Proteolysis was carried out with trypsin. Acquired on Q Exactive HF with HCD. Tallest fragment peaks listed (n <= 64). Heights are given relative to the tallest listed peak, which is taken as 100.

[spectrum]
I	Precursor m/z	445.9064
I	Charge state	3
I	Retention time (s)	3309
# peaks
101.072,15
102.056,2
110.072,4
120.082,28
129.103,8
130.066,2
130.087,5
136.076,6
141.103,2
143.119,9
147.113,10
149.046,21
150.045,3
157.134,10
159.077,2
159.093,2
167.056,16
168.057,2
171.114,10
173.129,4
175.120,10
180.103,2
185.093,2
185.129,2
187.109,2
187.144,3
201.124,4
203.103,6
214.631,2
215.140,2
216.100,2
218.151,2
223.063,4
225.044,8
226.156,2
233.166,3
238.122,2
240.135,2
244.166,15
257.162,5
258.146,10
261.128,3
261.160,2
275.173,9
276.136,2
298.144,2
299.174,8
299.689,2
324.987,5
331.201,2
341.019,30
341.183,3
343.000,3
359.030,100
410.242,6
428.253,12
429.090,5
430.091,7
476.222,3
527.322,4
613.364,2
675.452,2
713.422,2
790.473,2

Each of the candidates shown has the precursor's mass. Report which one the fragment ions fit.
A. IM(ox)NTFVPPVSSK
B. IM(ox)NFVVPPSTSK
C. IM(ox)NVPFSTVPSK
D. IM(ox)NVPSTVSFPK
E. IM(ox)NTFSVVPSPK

Answer: E (IM(ox)NTFSVVPSPK).

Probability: 0.99
Annotated peaks: Imm-F 120.082, y1-H2O 129.103, y1-NH3 130.087, y1 147.113, y4^2+ 214.631, y2-H2O 226.156, y2 244.166, b2 261.128, y3 331.201, y4-H2O 410.242, y4 428.253, b4 476.222, y5 527.322, y7 713.422